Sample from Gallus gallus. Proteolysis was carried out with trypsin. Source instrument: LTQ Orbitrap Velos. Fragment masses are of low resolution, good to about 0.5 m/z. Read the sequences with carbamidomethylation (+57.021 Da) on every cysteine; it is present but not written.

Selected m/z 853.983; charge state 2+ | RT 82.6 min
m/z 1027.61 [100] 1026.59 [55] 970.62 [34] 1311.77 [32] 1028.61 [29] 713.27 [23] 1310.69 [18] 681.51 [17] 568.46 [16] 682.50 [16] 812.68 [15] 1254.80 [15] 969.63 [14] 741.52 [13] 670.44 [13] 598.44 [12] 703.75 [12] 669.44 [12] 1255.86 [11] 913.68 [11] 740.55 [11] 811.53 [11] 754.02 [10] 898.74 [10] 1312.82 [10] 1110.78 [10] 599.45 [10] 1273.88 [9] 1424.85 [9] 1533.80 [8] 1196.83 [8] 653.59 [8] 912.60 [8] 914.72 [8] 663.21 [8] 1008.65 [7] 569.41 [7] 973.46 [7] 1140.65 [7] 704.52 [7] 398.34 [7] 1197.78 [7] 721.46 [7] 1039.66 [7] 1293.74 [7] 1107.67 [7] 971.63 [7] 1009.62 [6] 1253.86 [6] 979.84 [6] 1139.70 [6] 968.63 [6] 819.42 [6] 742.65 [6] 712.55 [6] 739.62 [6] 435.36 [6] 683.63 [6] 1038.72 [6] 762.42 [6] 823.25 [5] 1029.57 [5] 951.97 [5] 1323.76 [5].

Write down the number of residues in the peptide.
Residues: 18.

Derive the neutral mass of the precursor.
The expression (m/z − 1.00728) × 2 evaluates to 1705.951 Da.

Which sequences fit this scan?
1. IAVIGGGIGGTAAAYFLR, probability 99%

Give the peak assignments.
1026.59  y10
1310.69  y14
681.51  b8
568.46  b7
1254.80  b15-H2O
969.63  y9
598.44  y4
669.44  y5
1255.86  b15-H2O 13C
740.55  y6
811.53  y7
1196.83  y12
653.59  a8
912.60  y8
1008.65  y10-H2O
569.41  b7 13C
1197.78  y12 13C
721.46  b9-NH3
1293.74  y14-NH3
1253.86  y13
1139.70  y11
712.55  y15++
435.36  y3
1038.72  b13

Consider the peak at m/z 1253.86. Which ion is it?
It is y13 at m/z 1253.86: the last 13 residues (GGIGGTAAAYFLR), charge 1+.